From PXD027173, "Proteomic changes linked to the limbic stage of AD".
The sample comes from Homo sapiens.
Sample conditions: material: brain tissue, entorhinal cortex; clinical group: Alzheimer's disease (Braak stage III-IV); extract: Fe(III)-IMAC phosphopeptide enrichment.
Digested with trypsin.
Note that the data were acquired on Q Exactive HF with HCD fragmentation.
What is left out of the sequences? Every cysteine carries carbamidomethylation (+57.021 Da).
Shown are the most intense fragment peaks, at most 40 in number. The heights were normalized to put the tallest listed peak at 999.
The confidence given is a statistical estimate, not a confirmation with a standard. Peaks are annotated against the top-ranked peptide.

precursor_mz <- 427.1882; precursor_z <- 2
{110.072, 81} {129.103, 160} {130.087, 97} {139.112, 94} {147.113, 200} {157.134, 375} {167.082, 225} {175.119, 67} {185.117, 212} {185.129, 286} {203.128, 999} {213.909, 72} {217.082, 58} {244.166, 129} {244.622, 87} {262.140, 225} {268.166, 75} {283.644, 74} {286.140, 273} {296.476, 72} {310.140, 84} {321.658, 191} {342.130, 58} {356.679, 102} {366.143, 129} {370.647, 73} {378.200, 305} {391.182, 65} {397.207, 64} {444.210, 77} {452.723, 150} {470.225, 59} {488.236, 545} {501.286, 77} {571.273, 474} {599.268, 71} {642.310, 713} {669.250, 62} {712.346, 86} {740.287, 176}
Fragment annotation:
y(1) 147.113
y(2) 262.140
y(3) 391.182
y(4) 488.236
y(4)++ 244.622
y(5) 669.250
y(6) 740.287
y(6)++ 370.647
b(2) 185.129
b(3) 366.143
y(1)-H2O 129.103
y(1)-NH3 130.087
y(4)-H2O 470.225
y(5)-H3PO4 571.273
y(5)-H3PO4++ 286.140
y(6)-H3PO4 642.310
y(6)-H3PO4++ 321.658
b(3)-H3PO4 268.166
a(2) 157.134
prec-H3PO4++ 378.200
internal PED 342.130
Call: LAT(ph)PEDK
Confidence: 99%
Not ruled out: n/a
Molecular formula: C33H57N8O16P
Calculated mass: 852.3630 Da
Intensity explained: 62%
Cleavages seen: 6 of 6
Residues the ladder does not order: none